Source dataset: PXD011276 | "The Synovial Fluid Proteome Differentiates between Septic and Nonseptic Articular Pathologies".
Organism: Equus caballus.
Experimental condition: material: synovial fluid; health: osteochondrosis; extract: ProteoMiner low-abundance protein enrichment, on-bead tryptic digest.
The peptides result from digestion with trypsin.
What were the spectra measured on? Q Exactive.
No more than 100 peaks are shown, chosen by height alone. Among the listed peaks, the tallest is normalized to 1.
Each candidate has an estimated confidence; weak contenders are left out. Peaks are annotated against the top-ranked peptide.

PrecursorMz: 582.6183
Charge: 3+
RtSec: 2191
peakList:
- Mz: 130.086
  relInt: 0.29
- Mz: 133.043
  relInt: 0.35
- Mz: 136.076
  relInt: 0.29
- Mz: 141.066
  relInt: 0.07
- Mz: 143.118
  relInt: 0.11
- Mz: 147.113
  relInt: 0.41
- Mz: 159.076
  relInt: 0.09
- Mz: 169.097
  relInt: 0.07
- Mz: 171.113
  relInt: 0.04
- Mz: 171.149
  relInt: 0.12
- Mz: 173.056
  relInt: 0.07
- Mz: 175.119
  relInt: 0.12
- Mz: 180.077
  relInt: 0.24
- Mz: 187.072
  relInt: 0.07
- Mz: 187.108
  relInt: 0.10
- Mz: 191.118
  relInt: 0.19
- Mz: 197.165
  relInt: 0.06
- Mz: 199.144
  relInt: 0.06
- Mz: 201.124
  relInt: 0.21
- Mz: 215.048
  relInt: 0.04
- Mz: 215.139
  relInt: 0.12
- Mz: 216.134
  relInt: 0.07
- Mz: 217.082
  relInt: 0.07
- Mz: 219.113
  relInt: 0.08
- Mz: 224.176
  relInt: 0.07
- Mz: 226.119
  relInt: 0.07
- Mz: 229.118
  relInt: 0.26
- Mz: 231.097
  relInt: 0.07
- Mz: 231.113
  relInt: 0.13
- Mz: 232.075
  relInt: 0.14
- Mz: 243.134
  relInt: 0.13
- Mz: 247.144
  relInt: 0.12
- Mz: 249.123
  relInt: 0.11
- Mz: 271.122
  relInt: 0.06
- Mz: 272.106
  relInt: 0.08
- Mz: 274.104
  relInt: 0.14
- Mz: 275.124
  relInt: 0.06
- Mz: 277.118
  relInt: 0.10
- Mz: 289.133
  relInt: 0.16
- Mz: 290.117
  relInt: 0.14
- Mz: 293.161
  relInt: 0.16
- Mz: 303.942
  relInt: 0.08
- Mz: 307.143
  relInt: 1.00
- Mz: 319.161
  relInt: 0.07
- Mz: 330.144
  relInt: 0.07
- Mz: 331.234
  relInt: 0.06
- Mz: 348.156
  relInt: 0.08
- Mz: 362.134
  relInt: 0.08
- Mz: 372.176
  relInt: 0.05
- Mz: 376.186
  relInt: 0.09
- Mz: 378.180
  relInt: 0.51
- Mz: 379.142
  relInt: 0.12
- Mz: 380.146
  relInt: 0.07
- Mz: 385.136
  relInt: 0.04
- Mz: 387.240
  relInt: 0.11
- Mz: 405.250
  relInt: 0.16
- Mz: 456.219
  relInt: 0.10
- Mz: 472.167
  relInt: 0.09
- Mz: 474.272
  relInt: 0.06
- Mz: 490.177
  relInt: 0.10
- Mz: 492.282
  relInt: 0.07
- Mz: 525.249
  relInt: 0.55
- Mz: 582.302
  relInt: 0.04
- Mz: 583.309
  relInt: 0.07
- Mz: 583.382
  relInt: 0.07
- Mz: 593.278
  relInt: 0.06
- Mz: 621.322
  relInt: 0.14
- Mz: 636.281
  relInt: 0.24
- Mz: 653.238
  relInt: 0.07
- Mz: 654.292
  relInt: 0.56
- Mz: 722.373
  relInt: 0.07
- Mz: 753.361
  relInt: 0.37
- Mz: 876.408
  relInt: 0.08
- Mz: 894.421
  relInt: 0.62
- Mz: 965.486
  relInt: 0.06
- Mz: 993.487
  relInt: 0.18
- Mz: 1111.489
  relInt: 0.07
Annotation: y1-NH3 = 130.086 | immonium C(cam) = 133.043 | immonium Y = 136.076 | int TG-H2O = 141.066 | y1 = 147.113 | int TG = 159.076 | int VV-CO = 171.149 | int GD = 173.056 | int FA-CO = 191.118 | int VV = 199.144 | int VE-CO = 201.124 | int SE = 217.082 | int FA = 219.113 | b2-H2O = 224.176 | int VE = 229.118 | int ET = 231.097 | int AC(+57.02) = 232.075 | int EF-CO = 249.123 | int TGD = 274.104 | int EF = 277.118 | y2-H2O = 289.133 | y2-NH3 = 290.117 | y2 = 307.143 | int EFA-H2O = 330.144 | int EFA = 348.156 | int YSE-H2O = 362.134 | int VEF = 376.186 | y3 = 378.180 | int FAC(+57.02) = 379.142 | int YSE = 380.146 | b3-H2O = 387.240 | b3 = 405.250 | b4-H2O = 474.272 | b4 = 492.282 | y4 = 525.249 | b5 = 621.322 | y5-H2O = 636.281 | y5 = 654.292 | b6 = 722.373 | y6 = 753.361 | b8-H2O = 876.408 | b8 = 894.421 | b9 = 993.487
Rank 1: KLYSETGDVVEFAC(+57.02)K, probability 99%
Elemental formula: C77H120N18O26S
Share of listed intensity explained: 75%
Bond coverage: 11 of 14
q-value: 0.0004
Observed mass: 1744.833 Da
Residues whose order the peaks leave open: K1-Y3, G7-D8